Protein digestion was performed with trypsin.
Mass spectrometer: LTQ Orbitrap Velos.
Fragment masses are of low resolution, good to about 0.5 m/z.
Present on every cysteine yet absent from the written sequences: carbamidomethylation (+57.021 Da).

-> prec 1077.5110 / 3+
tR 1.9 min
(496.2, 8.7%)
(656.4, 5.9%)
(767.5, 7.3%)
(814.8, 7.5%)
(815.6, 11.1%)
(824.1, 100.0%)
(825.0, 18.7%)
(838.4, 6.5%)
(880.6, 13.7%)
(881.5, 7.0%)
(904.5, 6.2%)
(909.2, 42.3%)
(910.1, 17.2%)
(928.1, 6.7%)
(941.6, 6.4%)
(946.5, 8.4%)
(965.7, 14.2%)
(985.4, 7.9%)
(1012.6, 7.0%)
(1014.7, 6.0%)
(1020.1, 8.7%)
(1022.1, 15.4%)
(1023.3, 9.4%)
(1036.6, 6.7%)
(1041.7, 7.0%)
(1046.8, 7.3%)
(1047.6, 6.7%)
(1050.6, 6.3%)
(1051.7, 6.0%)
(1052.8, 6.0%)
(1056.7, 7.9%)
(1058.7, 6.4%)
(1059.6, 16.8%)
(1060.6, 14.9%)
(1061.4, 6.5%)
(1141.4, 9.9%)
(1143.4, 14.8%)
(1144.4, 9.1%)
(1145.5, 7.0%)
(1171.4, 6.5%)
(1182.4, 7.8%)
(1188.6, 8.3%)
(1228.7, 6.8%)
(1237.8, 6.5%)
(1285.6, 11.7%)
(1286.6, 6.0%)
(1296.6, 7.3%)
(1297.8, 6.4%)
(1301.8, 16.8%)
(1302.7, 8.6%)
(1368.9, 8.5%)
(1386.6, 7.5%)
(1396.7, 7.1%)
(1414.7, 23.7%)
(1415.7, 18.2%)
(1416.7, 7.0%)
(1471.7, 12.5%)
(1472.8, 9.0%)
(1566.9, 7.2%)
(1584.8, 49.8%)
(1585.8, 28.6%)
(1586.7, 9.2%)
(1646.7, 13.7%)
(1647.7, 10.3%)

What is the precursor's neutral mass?
Evaluating 3 × (m/z − 1.00728) gives 3229.511 Da.

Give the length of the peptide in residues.
It has 32 residues.

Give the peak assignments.
mz,ion
496.2,y4
767.5,y7 +SAL
838.4,y8 +A
985.4,y9 +M(ox)
1141.4,y11 +GV
1285.6,y13 +GS
1386.6,y14 +T
1646.7,y16 +PY
824.1,y16^2
880.6,y17^2 +L
909.2,y18^2 +G
965.7,y19^2 +L
1022.1,y20^2 +L
1143.4,y22^2 +LE
946.5,b10
1059.6,b11 +L
1188.6,b12 +E
1414.7,b14 +LL
1471.7,b15 +G
1584.8,b16 +L
1171.4,b12-17
1396.7,b14-18
1566.9,b16-18
1036.6,b21-18^2
1286.6,y13 iso1
1415.7,b14 iso1
1472.8,b15 iso1
1585.8,b16 iso1
1647.7,y16 iso1

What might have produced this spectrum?
GGEDGTLQGMLELLGLPYTGSGVM(ox)ASALSM(ox)DK (confidence 99%)